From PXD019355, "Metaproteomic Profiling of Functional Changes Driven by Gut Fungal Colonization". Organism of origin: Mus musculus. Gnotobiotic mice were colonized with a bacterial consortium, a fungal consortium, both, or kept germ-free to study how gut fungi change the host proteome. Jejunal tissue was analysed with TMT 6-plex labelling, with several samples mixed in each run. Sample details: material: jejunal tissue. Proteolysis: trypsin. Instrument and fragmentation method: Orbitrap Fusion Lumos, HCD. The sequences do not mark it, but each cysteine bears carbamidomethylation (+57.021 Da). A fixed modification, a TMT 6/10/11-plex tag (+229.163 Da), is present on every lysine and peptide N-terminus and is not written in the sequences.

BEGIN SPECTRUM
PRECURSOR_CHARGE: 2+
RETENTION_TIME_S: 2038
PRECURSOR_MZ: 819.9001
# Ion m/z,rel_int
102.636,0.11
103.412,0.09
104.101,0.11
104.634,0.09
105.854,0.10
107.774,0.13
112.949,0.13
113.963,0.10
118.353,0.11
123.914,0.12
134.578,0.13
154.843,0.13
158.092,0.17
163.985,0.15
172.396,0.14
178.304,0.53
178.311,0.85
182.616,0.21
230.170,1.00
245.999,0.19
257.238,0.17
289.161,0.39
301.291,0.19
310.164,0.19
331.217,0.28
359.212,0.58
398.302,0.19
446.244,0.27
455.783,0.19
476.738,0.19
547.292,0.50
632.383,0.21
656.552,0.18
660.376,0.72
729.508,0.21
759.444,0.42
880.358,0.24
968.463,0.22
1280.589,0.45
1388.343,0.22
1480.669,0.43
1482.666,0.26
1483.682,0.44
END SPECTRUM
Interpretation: ESTIVCNTSEGGR - 0.99
Modifications: only the fixed ones
Monoisotopic mass: 1637.7882 Da
Matched intensity: 45%
Backbone bonds with an ion: 6 of 12
Taxon: Mus musculus
Neutral mass: 1637.786 Da
Peptide ends: one end was not made by the enzyme
Stretches of unproven order: C6-E10, G11-R13
Peak assignments: 230.17 -> whole tag | 660.38 -> b4 | 359.21 -> b1 | 547.29 -> b3 | 1280.59 -> y12 | 759.44 -> b5 | 289.16 -> y3 | 331.22 -> a1 | 446.24 -> b2 | 880.36 -> y8 | 632.38 -> a4 | 158.09 -> y1-NH3